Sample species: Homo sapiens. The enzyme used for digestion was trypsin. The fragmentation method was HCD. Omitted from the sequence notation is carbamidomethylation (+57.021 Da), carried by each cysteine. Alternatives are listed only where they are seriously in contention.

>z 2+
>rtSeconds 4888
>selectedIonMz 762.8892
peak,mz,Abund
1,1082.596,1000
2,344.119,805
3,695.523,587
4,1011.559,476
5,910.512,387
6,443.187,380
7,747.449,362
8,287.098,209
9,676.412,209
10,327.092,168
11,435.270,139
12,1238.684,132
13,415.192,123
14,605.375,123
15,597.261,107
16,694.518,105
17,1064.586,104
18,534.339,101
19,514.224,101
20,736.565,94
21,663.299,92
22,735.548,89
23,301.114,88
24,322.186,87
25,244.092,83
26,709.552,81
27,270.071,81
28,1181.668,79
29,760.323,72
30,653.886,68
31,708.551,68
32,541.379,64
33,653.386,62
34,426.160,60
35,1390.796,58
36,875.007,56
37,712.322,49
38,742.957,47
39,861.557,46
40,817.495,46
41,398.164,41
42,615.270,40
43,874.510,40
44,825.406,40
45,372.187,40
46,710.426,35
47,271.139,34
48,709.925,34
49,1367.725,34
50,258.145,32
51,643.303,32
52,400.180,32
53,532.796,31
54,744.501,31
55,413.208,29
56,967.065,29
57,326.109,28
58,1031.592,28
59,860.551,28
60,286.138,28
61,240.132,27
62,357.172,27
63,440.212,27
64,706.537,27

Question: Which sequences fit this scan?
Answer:
- [Carbamyl]-NEGVATYAAAVLFR (high)

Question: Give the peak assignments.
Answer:
m/z 1082.596: y10
m/z 344.119: b3
m/z 1011.559: y9
m/z 910.512: y8
m/z 443.187: b4
m/z 747.449: y7
m/z 287.098: b2
m/z 676.412: y6
m/z 327.092: b3-NH3
m/z 435.270: y3
m/z 1238.684: y12
m/z 415.192: a4
m/z 605.375: y5
m/z 597.261: b6-H2O
m/z 1064.586: y10-H2O
m/z 534.339: y4
m/z 514.224: b5
m/z 322.186: y2
m/z 270.071: b2-NH3
m/z 1181.668: y11
m/z 760.323: b7-H2O
m/z 426.160: b4-NH3
m/z 615.270: b6
m/z 1367.725: y13
m/z 532.796: y10-H2O++
m/z 326.109: b3-H2O
m/z 286.138: int(EGV)

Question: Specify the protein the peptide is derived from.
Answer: Catenin beta-1 (CTNNB1, P35222), residues 648 to 661.

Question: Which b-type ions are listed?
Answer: b2, b3, b4, b5 and b6.

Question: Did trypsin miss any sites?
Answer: No.